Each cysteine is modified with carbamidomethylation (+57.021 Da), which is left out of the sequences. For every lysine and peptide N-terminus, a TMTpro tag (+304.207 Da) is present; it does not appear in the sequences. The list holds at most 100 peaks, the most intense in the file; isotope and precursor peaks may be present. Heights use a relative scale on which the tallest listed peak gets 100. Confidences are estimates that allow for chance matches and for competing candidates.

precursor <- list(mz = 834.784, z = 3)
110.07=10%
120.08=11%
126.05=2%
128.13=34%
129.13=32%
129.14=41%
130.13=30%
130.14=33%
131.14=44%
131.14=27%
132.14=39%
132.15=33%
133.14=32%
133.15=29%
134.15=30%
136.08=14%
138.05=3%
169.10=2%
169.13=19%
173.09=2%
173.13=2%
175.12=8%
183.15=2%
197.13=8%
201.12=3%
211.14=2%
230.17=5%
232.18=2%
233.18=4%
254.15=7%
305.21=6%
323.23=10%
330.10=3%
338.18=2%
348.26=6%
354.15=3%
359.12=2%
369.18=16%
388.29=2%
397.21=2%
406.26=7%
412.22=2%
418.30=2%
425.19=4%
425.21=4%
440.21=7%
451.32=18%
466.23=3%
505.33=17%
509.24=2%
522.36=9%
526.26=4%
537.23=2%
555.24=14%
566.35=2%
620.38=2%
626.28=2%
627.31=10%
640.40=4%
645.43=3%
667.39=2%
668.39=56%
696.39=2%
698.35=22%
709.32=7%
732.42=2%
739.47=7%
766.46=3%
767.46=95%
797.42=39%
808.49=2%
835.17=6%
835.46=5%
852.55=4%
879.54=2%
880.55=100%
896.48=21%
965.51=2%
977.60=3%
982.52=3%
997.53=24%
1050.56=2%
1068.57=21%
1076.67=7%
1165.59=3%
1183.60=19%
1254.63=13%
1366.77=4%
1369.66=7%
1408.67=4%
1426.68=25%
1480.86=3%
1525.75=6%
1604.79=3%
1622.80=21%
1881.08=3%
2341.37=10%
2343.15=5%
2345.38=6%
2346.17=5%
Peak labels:
mz,ion
175.12,y1 +R
338.18,y2 +Y
425.21,y3 +S
526.26,y4 +T
627.31,y5 +T
698.35,y6 +A
797.42,y7 +V
896.48,y8 +V
997.53,y9 +T
1068.57,y10 +A
1183.60,y11 +D
1254.63,y12 +A
1369.66,y13 +D
1426.68,y14 +G
1525.75,y15 +V
1622.80,y16 +P
406.26,b1 +T
505.33,b2 +V
668.39,b3 +Y
767.46,b4 +V
880.55,b5 +L
977.60,b6 +P
1076.67,b7 +V
509.24,y4-NH3
1050.56,y10-H2O
1165.59,y11-H2O
1408.67,y14-H2O
1604.79,y16-H2O
640.40,a3
739.47,a4
852.55,a5
169.13,int. PV-CO
173.09,int. AT
173.13,int. TV-CO
183.15,int. LP-CO
197.13,int. PV
201.12,int. TV
211.14,int. LP
254.15,int. PVG
359.12,int. GDAD
369.18,int. PVGD
440.21,int. PVGDA
555.24,int. PVGDAD
136.08,immonium Y
305.21,whole tag
128.13,reporter
129.13,reporter
129.14,reporter
130.13,reporter
130.14,reporter
131.14,reporter
131.14,reporter
132.14,reporter
132.15,reporter
133.14,reporter
133.15,reporter
134.15,reporter
Suggested sequence: TVYVLPVGDADATVVATTSYR
Probability: 99%
PTMs: only the fixed ones
Elemental formula: C106[13C]7H181N25[15N]2O36
Theoretical neutral mass: 2501.3338 Da
Explained intensity: 85%
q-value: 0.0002
From protein: MAP6 domain containing 1 (Map6d1, A0ABK0L8G5)
Neutral mass: 2501.330 Da

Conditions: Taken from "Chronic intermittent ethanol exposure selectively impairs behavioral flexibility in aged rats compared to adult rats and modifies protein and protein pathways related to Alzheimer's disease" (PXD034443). The biological source of the sample is Rattus norvegicus. Experimental condition: material: hippocampus; time: aged (70 weeks old at start); tmt mix: ethanol gavage and water gavage rats; fraction: 17. Peptides were generated by digestion with trypsin. Spectra from Q Exactive HF.